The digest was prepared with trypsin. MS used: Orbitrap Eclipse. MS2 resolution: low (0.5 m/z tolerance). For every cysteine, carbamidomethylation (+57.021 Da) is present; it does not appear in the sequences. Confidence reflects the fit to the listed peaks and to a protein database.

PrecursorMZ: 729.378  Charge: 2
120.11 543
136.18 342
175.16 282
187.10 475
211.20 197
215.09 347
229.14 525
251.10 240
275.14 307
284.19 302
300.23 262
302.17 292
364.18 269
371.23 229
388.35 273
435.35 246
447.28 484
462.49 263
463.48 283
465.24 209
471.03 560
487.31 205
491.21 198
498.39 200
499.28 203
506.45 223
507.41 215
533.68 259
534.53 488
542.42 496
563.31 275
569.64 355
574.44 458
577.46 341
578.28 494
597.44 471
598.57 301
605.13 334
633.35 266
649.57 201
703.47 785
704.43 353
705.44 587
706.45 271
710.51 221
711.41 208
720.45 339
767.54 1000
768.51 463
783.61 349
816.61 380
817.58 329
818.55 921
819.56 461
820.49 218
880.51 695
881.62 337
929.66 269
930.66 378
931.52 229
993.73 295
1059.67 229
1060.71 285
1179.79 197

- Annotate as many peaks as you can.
  y1 = 175.16, y4 = 563.31, y5 = 710.51, y6 = 767.54, y7 = 880.51, y8 = 993.73, b2 = 215.09, b3 = 302.17, b4 = 465.24, b5 = 578.28, b3-H2O = 284.19, b4-H2O = 447.28, a2 = 187.10, precursor-H2O++ = 720.45, immonium F = 120.11, immonium Y = 136.18, y6 iso1 = 768.51, y7 iso1 = 881.62

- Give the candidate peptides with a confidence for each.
  DVSYLIGM(ox)LFQR, probability 0.99

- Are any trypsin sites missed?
  Missed cleavages: none.